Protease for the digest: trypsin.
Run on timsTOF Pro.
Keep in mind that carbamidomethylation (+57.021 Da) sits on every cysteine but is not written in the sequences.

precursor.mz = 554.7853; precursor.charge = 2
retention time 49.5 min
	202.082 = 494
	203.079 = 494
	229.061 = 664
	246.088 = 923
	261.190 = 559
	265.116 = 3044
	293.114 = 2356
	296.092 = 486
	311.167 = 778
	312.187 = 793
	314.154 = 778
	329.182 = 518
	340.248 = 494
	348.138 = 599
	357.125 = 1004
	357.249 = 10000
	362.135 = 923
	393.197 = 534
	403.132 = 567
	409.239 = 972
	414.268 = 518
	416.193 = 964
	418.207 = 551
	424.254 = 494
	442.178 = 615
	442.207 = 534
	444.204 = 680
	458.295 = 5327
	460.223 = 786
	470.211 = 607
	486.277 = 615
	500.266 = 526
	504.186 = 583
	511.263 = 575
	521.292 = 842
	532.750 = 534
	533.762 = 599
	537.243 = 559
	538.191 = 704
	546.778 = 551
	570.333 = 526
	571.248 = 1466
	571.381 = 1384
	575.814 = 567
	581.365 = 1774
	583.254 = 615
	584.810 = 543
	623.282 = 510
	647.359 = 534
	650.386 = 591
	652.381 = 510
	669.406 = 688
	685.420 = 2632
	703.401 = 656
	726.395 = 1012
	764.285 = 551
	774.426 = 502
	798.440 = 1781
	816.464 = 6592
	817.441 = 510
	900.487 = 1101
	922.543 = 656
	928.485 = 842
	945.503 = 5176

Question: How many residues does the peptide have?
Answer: Number of residues: 9.

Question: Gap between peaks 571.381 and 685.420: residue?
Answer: Peak-to-peak difference 114.039; matches asparagine (N), residue mass 114.043.

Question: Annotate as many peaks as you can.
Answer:
357.249: y(3) +PIK
458.295: y(4) +T
571.381: y(5) +L
685.420: y(6) +N
816.464: y(7) +M
945.503: y(8) +E
293.114: b(2) +YE
538.191: b(4) +MN
798.440: y(7)-H2O
928.485: y(8)-NH3
265.116: a(2)
246.088: int(MN)
329.182: int(NLT)
460.223: int(MNLT)

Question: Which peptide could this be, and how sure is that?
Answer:
1. YEMNLTPIK	0.99

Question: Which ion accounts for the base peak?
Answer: The ion y(3) accounts for m/z 357.249: the last 3 residues (PIK), charge 1+.

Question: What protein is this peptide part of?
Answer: Vitellogenin 3, phosvitinless (vtg3, A0A6P6KWK8, Carassius auratus), residues 890 to 898; the same sequence is also encoded elsewhere (other genes: 20).

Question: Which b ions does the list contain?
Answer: b2 and b4.